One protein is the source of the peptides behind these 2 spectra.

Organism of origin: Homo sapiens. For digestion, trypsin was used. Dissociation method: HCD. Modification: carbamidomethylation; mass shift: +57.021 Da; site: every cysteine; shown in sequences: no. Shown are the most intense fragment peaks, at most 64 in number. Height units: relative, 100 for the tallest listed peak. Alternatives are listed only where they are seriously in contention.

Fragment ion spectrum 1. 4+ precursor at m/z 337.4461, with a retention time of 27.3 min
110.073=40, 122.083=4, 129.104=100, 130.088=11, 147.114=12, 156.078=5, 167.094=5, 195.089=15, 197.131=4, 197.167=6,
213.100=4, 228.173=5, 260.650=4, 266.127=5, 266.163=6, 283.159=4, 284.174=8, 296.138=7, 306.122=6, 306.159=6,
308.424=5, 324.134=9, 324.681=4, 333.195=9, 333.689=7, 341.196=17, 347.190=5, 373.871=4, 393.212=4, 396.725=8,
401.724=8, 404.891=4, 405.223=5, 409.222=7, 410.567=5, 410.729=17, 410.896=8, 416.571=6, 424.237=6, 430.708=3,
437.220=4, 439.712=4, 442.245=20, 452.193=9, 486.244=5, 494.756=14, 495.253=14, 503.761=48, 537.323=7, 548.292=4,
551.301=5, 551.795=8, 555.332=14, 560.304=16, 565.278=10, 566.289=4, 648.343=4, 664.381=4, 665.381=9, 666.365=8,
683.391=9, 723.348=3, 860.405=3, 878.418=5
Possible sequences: {"VKIGEHQLTGHK": "99%"}
Peaks accounted for: [(147.11, "y1"), (284.17, "y2"), (341.20, "y3"), (442.25, "y4"), (555.33, "y5"), (683.39, "y6"), (410.73, "y7 2+"), (503.76, "y9 2+"), (560.30, "y10 2+"), (373.87, "y10 3+"), (416.57, "y11 3+"), (228.17, "b2"), (664.38, "b6"), (396.73, "b7 2+"), (129.10, "y1-H2O"), (130.09, "y1-NH3"), (266.16, "y2-H2O"), (424.24, "y4-H2O"), (537.32, "y5-H2O"), (665.38, "y6-H2O"), (666.37, "y6-NH3"), (333.20, "y6-H2O 2+"), (333.69, "y6-NH3 2+"), (401.72, "y7-H2O 2+"), (494.76, "y9-H2O 2+"), (495.25, "y9-NH3 2+"), (551.30, "y10-H2O 2+"), (551.80, "y10-NH3 2+"), (167.09, "internal-GH-CO"), (195.09, "internal-GH"), (266.13, "internal-HQ"), (296.14, "internal-TGH"), (306.12, "internal-GEH-H2O"), (324.13, "internal-GEH"), (409.22, "internal-LTGH"), (437.22, "internal-IGEH"), (452.19, "internal-GEHQ"), (110.07, "immonium H")]

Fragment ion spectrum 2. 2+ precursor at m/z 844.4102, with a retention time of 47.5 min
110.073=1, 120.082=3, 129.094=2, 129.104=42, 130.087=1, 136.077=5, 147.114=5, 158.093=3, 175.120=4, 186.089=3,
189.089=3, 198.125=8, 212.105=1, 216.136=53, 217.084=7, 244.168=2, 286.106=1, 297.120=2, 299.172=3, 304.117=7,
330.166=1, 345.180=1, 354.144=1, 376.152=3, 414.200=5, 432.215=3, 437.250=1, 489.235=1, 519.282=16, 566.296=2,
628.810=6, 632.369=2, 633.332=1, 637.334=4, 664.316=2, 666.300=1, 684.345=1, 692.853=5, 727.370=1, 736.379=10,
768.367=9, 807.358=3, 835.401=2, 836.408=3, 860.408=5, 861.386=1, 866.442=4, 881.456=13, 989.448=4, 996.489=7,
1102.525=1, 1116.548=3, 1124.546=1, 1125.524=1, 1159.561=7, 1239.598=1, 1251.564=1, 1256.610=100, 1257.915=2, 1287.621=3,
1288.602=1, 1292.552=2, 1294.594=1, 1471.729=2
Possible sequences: {"SQ[Deamidated]SKPYDIMAEVYR": "99%"}
Peaks accounted for: [(175.12, "y1"), (437.25, "y3"), (566.30, "y4"), (637.33, "y5"), (768.37, "y6"), (881.46, "y7"), (996.49, "y8"), (1159.56, "y9"), (1256.61, "y10"), (628.81, "y10 2+"), (692.85, "y11 2+"), (1471.73, "y12"), (736.38, "y12 2+"), (217.08, "b2"), (304.12, "b3"), (432.22, "b4"), (807.36, "b7"), (1251.56, "b11"), (158.09, "y1-NH3"), (1239.60, "y10-NH3"), (684.35, "y11-NH3 2+"), (727.37, "y12-H2O 2+"), (286.11, "b3-H2O"), (414.20, "b4-H2O"), (189.09, "a2"), (835.40, "precursor-H2O 2+"), (198.13, "internal-SK-H2O"), (216.14, "internal-SK"), (345.18, "internal-Q[Deamidated]SK"), (376.15, "internal-PYD"), (489.24, "internal-PYDI"), (136.08, "immonium Y")]

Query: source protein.
5'-AMP-activated protein kinase catalytic subunit alpha-2 (PRKAA2, P54646).

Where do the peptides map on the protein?
VKIGEHQLTGHK (30-41), SQSKPYDIMAEVYR (408-421).

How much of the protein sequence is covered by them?
They cover 26 of 552 residues (5%).